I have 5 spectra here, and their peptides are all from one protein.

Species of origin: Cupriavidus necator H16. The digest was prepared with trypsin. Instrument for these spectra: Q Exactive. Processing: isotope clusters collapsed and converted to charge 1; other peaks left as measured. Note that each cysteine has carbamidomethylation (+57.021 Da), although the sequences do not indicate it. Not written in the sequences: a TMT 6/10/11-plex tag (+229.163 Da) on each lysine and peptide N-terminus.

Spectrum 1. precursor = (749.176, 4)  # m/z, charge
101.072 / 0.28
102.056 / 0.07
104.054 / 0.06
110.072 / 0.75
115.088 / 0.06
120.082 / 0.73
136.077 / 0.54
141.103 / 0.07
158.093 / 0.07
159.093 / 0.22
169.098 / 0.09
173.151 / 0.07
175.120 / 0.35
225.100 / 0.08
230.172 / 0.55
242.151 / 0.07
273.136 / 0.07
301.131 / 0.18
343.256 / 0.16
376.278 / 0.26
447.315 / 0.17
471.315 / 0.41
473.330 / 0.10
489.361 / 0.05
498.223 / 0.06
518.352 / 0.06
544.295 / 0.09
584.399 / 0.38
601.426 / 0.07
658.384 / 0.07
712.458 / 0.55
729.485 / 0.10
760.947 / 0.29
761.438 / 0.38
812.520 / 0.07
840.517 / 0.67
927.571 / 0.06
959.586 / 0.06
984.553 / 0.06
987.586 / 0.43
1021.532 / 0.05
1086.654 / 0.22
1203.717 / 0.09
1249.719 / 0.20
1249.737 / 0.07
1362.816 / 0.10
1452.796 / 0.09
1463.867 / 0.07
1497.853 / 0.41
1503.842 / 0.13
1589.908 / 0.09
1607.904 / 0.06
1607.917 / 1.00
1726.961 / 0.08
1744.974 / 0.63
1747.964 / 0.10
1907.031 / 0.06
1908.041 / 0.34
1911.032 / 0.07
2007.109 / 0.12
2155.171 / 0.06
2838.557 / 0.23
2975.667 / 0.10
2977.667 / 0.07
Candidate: LQLQQFVYHSGTLMKPIYAAAR (0.99)
Marked peaks:
y(1)	175.120
y(7)	761.438
y(9)	1249.737
y(10)	1362.816
y(11)	1463.867
y(12)++	760.947
y(13)	1607.917
y(15)	1908.041
y(16)	2007.109
b(1)	343.256
b(2)	471.315
b(3)	584.399
b(4)	712.458
b(5)	840.517
b(6)	987.586
b(7)	1086.654
b(8)	1249.719
b(13)	1744.974
y(1)-NH3	158.093
y(13)-H2O	1589.908
b(13)-H2O	1726.961
a(5)	812.520
a(6)	959.586
int. HS	225.100
int. QL	242.151
int. YH-CO	273.136
int. YH	301.131
imm(Q)	101.072
imm(M)	104.054
imm(H)	110.072
imm(F)	120.082
imm(Y)	136.077
intact tag	230.172

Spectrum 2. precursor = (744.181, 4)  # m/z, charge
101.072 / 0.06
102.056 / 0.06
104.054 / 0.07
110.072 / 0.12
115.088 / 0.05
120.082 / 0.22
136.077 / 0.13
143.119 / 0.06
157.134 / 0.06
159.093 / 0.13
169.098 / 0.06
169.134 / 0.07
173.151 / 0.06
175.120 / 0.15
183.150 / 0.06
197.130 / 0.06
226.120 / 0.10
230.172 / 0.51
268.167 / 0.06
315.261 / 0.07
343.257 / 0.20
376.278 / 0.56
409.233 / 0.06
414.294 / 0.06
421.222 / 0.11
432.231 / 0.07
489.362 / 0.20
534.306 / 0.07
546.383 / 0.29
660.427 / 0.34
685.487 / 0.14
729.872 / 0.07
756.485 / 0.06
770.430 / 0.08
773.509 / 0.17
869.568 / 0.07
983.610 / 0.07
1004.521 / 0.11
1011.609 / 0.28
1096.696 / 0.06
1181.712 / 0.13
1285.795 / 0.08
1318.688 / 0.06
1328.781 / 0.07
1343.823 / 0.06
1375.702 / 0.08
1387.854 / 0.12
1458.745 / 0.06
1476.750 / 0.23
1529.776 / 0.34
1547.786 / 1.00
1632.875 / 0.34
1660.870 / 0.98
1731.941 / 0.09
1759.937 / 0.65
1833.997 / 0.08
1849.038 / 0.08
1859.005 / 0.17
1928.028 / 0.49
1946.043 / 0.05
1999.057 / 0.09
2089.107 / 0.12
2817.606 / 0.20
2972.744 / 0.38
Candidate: IPVFHDDQHGTAIVVSAAIINGLK (0.99)
Marked peaks:
y(1)	376.278
y(2)	489.362
y(3)	546.383
y(4)	660.427
y(5)	773.509
b(1)	343.257
b(9)	1318.688
b(10)	1375.702
b(11)	1476.750
b(12)	1547.786
b(13)	1660.870
b(14)	1759.937
b(15)	1859.005
b(16)	1946.043
y(5)-NH3	756.485
y(6)-NH3	869.568
b(11)-H2O	1458.745
b(11)-H2O++	729.872
b(12)-H2O	1529.776
b(16)-H2O	1928.028
b(17)-H2O	1999.057
a(1)	315.261
a(13)	1632.875
a(14)	1731.941
int. PV-CO	169.134
int. PV	197.130
imm(Q)	101.072
imm(H)	110.072
imm(F)	120.082
intact tag	230.172

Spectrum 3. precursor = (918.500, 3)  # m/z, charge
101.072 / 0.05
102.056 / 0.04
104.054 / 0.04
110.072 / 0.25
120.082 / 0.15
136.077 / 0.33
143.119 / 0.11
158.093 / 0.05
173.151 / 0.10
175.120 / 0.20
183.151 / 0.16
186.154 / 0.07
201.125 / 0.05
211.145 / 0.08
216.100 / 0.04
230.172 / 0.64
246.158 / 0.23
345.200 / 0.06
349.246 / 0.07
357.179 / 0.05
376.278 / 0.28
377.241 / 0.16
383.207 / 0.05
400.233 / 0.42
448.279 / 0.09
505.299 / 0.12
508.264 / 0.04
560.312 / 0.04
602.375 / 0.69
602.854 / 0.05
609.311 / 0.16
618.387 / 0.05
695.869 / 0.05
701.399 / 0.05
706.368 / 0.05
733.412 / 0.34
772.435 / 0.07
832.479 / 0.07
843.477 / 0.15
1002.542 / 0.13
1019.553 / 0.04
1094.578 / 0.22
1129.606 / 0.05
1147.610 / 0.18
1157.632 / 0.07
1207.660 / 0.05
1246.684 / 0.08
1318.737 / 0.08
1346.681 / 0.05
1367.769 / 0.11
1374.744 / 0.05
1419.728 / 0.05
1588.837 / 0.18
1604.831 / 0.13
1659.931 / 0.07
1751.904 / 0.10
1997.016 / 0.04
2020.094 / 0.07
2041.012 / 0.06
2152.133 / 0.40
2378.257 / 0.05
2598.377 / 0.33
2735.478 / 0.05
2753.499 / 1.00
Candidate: FAGIDVFDIEVDEKDPEK (0.99)
Marked peaks:
y(1)	376.278
y(3)	602.375
y(7)	1318.737
y(10)	1659.931
b(1)	377.241
b(2)	448.279
b(3)	505.299
b(4)	618.387
b(5)	733.412
b(6)	832.479
b(8)	1094.578
b(9)	1207.660
b(15)	2152.133
b(17)	2378.257
y(13)-NH3++	1002.542
b(14)-NH3	2020.094
a(1)	349.246
precursor	2753.499
int. AGID	357.179
imm(E)	102.056
imm(F)	120.082
intact tag	230.172

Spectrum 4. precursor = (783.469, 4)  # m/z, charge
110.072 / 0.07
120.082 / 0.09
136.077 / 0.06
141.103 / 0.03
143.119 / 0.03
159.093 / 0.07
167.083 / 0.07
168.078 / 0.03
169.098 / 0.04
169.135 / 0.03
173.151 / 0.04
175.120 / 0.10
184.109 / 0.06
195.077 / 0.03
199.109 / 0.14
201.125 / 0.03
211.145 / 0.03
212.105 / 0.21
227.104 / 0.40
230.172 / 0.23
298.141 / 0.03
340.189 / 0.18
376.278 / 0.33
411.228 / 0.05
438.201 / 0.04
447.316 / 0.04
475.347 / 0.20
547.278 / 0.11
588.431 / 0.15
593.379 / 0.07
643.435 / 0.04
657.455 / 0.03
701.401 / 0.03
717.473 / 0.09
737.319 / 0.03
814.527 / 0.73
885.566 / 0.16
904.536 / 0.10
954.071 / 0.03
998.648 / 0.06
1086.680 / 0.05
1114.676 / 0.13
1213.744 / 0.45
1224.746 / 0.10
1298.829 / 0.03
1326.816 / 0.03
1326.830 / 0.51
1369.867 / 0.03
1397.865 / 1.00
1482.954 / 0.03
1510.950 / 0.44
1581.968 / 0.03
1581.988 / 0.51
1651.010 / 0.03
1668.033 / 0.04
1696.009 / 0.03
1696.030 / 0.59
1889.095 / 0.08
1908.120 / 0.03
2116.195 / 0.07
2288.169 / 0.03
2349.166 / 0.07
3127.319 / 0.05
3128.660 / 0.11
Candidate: MADKPLVLALANPNPEIAPELVK (0.99)
Marked peaks:
y(1)	376.278
y(2)	475.347
y(3)	588.431
y(4)	717.473
y(5)	814.527
y(6)	885.566
y(7)	998.648
y(9)	1224.746
b(3)	547.278
b(4)	904.536
b(6)	1114.676
b(7)	1213.744
b(9)	1397.865
b(10)	1510.950
b(11)	1581.988
b(12)	1696.030
b(14)++	954.071
b(16)-NH3	2116.195
a(6)	1086.680
a(9)	1369.867
a(10)	1482.954
a(12)	1668.033
int. AP-CO	141.103
int. AP	169.098
int. NP-CO	184.109
int. PE-CO	199.109
int. PL	211.145
int. NP	212.105
int. PE	227.104
int. APE	298.141
int. PEI	340.189
int. PEIA	411.228
int. PNPE	438.201
intact tag	230.172

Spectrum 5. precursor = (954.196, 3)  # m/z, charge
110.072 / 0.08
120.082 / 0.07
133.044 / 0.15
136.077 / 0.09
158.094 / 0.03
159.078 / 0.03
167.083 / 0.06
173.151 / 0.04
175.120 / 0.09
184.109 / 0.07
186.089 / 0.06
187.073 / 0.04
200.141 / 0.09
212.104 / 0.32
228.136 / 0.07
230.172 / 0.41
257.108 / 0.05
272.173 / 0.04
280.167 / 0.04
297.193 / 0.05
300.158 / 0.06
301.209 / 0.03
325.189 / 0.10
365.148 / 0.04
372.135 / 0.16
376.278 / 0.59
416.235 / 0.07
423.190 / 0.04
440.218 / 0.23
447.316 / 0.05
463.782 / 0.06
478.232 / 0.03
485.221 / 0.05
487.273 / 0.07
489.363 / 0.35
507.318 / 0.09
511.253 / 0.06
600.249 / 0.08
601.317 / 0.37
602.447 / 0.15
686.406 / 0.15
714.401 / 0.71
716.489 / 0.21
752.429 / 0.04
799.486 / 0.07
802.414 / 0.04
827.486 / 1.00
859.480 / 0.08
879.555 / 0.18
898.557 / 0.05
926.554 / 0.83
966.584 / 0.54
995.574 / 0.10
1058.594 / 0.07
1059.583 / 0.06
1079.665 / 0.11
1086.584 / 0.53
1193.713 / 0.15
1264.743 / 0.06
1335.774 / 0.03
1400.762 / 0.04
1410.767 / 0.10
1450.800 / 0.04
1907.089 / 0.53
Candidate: GEANLLVCPNIDAANISYNLLK (0.99)
Marked peaks:
y(1)	376.278
y(2)	489.363
y(3)	602.447
y(4)	716.489
y(5)	879.555
y(6)	966.584
y(7)	1079.665
y(8)	1193.713
y(9)	1264.743
b(2)	416.235
b(3)	487.273
b(4)	601.317
b(5)	714.401
b(6)	827.486
b(7)	926.554
b(8)	1086.584
b(11)	1410.767
a(5)	686.406
a(6)	799.486
a(7)	898.557
a(8)	1058.594
int. AN-CO	158.094
int. DA-CO	159.078
int. PN-CO	184.109
int. AN	186.089
int. DA	187.073
int. NL-CO	200.141
int. PN	212.104
int. NL	228.136
int. IDA	300.158
int. PNI	325.189
int. SYN	365.148
int. CPN	372.135
int. PNID	440.218
int. NISY	478.232
int. CPNI	485.221
int. PNIDA	511.253
imm(C(cam))	133.044
imm(Y)	136.077
intact tag	230.172

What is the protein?
Malic enzyme (NAD-binding) (maeA, Q0K6Z3).

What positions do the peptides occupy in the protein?
FAGIDVFDIEVDEKDPEK (117-134), IPVFHDDQHGTAIVVSAAIINGLK (172-195), MADKPLVLALANPNPEIAPELVK (292-314), LQLQQFVYHSGTLMKPIYAAAR (433-454), GEANLLVCPNIDAANISYNLLK (706-727).

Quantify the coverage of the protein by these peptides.
Coverage: 109 of 774 residues, 14%.